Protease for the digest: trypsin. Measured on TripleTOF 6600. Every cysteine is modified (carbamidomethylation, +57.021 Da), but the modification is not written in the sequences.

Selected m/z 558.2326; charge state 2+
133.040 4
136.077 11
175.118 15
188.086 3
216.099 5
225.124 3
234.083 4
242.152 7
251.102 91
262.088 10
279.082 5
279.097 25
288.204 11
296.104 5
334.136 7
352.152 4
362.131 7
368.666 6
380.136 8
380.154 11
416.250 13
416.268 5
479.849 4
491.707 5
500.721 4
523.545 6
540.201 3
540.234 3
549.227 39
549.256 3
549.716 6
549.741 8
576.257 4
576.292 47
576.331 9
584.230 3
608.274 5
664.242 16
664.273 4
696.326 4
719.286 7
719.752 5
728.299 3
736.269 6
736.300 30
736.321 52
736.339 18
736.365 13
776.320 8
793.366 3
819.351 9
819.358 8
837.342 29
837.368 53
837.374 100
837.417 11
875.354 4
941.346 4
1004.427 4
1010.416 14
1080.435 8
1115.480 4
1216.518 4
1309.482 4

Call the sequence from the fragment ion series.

The precursor has m/z 558.2326 and charge 2+, which gives a neutral mass of 1114.451 Da.

y series read C-terminus first; origin at water plus a proton (19.018):
y1 175.118: +156.100 = R
y2 288.204: +113.086 = L/I
y3 416.268: +128.064 = Q
y4 576.292: +160.024 = C(+57.02)
y5 736.321: +160.029 = C(+57.02)
y6 837.368: +101.047 = T
Remaining mass between the last y ion and MH+: 278.09 = a mass that would fit D + Y, or F + M, or M + M(+15.99)

In the b series, reading runs from the N-terminus and begins at a proton (1.007):
b2 279.097: +278.090 = a mass that would fit D + Y, or F + M, or M + M(+15.99)
b ion 941.346: +662.249 = unidentified residues
Whole peptide (MH+, less water) minus the last b ion: 156.10 = R

Putting the steps together: <gap 278.090>TCCQLR. This is not a full sequence. Each L may be isoleucine.

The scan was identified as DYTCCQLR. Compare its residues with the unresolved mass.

The gap of 278.090 is DY, calculated 278.090.
Peptide mass: 1114.454 Da (calculated).

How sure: very high
Fragment assignments: 175.118 y1 | 288.204 y2 | 416.268 y3 | 576.292 y4 | 736.321 y5 | 368.666 y5^2 | 837.368 y6 | 500.721 y7^2 | 279.097 b2 | 941.346 b7 | 719.286 y5-17 | 819.358 y6-18 | 491.707 y7-18^2 | 362.131 b3-18 | 251.102 a2 | 352.152 a3 | 549.227 precursor-18^2 | 549.716 precursor-17^2 | 242.152 internal-QL | 262.088 internal-TC | 133.040 C(cam) immonium | 136.077 Y immonium